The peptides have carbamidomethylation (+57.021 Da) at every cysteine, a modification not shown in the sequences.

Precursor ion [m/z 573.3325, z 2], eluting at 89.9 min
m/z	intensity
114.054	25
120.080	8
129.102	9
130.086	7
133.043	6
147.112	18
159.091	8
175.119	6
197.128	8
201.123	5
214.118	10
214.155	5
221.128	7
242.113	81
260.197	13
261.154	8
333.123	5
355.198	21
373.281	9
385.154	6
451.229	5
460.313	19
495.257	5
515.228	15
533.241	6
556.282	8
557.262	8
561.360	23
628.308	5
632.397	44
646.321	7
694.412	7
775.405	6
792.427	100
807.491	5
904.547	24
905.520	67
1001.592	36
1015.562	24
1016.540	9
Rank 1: GSPPLSILSFK
Confidence: 99%
Not ruled out: none found
Theoretical neutral mass: 1144.6492 Da | Cleavages seen: 5 of 10 | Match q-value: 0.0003 | Protein: (S)-3-amino-2-methylpropionate transaminase (g.39442, A0A1B6FKA1) | Precursor neutral mass: 1144.650 Da | Cleavage: one end was not made by the enzyme | Order taken from the database: G1-S2, S6-F10
Ions assigned: 120.080 is imm(F), 129.102 is y1-H2O, 130.086 is y1-NH3, 147.112 is y1, 214.118 is a3, 242.113 is b3, 694.412 is y6, 807.491 is y7, 904.547 is y8, 1001.592 is y9

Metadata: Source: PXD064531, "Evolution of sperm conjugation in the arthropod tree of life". Conditions of this sample: organism: Cuerna striata; material: spermatostyles (pooled from several males); extract: SDS-PAGE gel slice, in-gel tryptic digest; fraction: gel slice 3. Proteolytic enzyme: trypsin. What were the spectra measured on? Orbitrap Fusion Lumos.